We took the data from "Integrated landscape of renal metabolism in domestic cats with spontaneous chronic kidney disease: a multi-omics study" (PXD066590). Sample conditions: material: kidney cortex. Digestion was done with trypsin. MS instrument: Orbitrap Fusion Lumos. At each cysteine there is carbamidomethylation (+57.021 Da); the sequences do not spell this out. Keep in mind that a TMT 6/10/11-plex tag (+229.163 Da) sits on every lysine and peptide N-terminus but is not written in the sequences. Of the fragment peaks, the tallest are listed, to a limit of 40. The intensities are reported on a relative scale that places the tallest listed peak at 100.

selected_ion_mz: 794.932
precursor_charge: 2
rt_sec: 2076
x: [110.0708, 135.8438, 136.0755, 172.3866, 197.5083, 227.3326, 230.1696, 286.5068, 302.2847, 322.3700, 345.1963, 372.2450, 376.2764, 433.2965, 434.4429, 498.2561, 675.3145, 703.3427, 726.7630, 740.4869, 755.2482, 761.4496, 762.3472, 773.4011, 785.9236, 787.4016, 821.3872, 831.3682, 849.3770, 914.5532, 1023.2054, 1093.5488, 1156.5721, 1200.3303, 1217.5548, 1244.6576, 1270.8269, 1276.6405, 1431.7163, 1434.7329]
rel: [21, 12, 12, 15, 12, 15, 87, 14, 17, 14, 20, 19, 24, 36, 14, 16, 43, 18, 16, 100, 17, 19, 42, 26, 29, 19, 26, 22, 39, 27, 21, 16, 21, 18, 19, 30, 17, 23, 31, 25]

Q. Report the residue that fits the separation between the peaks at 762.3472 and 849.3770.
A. The distance between the peaks is 87.0298, which fits the residue mass of serine (S), 87.0320.

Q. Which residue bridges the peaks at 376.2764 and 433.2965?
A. Peak-to-peak difference 57.0201; matches glycine (G), residue mass 57.0215.

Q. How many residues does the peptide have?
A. Length: 12 residues.

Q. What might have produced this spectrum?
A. DGGSESSPPLGK
Match confidence: 0.99

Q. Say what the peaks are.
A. 230.17 -> intact tag; 345.20 -> b1; 376.28 -> y1; 433.30 -> y2; 675.31 -> b5; 740.49 -> y5; 762.35 -> b6; 785.92 -> p-H2O²⁺; 821.39 -> a7; 831.37 -> b7-H2O; 849.38 -> b7; 914.55 -> y7; 1156.57 -> b10; 1244.66 -> y11

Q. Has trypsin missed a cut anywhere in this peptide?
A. No missed sites.

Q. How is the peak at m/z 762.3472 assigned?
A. The ion b6 gives the peak at m/z 762.3472; it corresponds to the first 6 residues (DGGSES), charge 1+.